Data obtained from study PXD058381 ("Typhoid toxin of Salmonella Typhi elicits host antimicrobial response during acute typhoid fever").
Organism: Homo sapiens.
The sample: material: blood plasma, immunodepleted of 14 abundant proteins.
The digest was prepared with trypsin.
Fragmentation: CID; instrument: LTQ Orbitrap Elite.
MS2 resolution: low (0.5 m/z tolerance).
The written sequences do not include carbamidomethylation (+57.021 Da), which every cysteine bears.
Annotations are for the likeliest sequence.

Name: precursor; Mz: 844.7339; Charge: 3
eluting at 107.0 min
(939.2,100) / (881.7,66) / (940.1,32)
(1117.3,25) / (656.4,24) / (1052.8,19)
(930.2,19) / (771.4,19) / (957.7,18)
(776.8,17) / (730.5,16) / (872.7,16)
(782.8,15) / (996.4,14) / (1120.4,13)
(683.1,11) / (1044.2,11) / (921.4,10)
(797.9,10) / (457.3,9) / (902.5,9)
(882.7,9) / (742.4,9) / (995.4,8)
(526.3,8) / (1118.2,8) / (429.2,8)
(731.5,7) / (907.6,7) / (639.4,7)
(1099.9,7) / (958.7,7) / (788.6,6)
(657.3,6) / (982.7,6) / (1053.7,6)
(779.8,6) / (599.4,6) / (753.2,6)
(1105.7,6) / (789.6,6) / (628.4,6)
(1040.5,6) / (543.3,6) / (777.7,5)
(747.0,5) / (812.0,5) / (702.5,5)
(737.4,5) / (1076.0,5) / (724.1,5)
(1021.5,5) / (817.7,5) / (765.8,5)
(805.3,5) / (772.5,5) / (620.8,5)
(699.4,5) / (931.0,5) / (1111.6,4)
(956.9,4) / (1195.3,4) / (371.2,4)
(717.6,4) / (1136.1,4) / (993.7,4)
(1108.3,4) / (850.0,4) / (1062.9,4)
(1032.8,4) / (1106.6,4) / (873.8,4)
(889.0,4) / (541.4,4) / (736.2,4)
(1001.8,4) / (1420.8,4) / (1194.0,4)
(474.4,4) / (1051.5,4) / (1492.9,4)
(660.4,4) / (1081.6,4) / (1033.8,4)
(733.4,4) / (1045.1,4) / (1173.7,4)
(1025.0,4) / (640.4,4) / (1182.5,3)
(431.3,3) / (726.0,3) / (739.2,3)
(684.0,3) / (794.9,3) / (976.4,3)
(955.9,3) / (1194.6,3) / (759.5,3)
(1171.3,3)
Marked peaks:
457.3 y3
730.5 y5
957.7 y7
683.1 y10++
747.0 y11++
881.7 y14++
939.2 y15++
995.4 y16++
1052.8 y17++
1117.3 y18++
1173.7 y19++
429.2 b4
543.3 b5
656.4 b6
771.4 b7
1040.5 b10
1120.4 b19++
930.2 y15-H2O++
526.3 b5-NH3
657.3 b6 iso1
731.5 y5 iso1
772.5 b7 iso1
958.7 y7 iso1
Best hit: DALENIDPATQM[+15.9949]M[+15.9949]ILNCIYFK
Match probability: 99%
PTMs: oxidation on M12 and oxidation on M13
Matched intensity: 48%
Bonds covered: 12 of 20
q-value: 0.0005
From protein: Heparin cofactor 2 (SERPIND1, P05546)
Residues: 276-296
Taxon: Homo sapiens